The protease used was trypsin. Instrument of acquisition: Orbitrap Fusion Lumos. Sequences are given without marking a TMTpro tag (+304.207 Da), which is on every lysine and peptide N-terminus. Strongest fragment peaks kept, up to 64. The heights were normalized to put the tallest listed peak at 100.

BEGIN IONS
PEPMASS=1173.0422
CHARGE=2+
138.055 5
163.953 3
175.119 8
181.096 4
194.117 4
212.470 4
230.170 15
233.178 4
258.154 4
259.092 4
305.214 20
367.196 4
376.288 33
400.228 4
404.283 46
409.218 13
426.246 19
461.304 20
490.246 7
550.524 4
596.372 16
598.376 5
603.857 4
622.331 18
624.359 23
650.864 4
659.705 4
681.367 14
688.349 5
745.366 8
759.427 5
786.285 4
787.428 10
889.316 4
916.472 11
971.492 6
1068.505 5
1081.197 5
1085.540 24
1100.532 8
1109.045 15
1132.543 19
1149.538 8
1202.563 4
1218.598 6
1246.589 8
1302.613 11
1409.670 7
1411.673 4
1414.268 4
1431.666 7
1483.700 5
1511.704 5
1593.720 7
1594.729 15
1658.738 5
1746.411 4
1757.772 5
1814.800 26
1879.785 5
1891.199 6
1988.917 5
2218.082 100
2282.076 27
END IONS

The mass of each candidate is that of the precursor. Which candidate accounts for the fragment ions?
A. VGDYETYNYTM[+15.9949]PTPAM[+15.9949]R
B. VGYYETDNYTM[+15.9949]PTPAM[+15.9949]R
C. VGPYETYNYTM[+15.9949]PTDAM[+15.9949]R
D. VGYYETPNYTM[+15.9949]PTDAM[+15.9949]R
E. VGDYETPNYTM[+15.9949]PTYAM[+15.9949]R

B, peptide VGYYETDNYTM[+15.9949]PTPAM[+15.9949]R. Matched b and y fragment ions: 8 for A, 11 for B, 3 for C, 6 for D and 3 for E.

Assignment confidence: almost certain
Fragment matches: 175.119 (y1); 258.154 (y2-CH4SO); 305.214 (cleaved tag); 367.196 (int PTPA); 376.288 (a1); 404.283 (b1); 426.246 (y4-CH4SO); 461.304 (b2); 490.246 (y4); 596.372 (a3); 624.359 (b3); 688.349 (y6); 787.428 (b4); 916.472 (b5); 1132.543 (b7); 1149.538 (y10-CH4SO); 1218.598 (a8); 1246.589 (b8); 1409.670 (b9)